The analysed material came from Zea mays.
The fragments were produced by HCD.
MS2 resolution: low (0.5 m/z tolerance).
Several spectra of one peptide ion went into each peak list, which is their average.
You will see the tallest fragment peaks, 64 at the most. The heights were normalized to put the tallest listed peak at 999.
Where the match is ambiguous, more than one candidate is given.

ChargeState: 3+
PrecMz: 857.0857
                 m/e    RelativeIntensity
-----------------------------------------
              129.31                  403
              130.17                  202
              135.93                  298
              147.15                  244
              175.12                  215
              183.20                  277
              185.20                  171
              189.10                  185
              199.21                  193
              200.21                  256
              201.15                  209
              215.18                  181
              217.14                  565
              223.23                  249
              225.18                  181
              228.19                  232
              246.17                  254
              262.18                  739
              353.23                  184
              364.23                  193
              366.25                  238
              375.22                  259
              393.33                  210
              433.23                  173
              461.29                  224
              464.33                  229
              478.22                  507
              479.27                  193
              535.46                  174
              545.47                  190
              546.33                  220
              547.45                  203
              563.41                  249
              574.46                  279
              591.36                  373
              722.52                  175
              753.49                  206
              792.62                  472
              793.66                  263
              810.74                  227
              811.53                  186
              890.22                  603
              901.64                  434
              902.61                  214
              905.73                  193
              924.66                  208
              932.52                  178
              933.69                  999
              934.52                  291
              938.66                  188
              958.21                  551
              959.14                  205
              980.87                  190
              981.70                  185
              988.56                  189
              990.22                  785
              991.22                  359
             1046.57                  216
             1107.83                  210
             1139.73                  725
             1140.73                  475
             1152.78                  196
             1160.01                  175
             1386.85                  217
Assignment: SEFNILSGTSM[Oxidation]SC[Carbamidomethyl]PHISGLAAFVK (0.99)
Calculated mass: 2568.2352 Da
Explained intensity: 48%
Order not shown by the fragments: S1-E2, G8-M11, S12-C13, P14-H15, S17-L19
Explained peaks: y1 (147.15); a2 (189.10); b2-H2O (199.21); b2 (217.14); y2-H2O (228.19); y2 (246.17); b3 (364.23); y3 (393.33); b4-NH3 (461.29); y4 (464.33); b4 (478.22); b4 iso1 (479.27); y5 (535.46); b5 (591.36); y8 (792.62); y8 iso1 (793.66); y17++ (890.22); y9 (905.73); b9-NH3 (932.52); y18++ (933.69); y19++ (990.22); y20++ (1046.57); y11 (1139.73); y11 iso1 (1140.73); y13 (1386.85)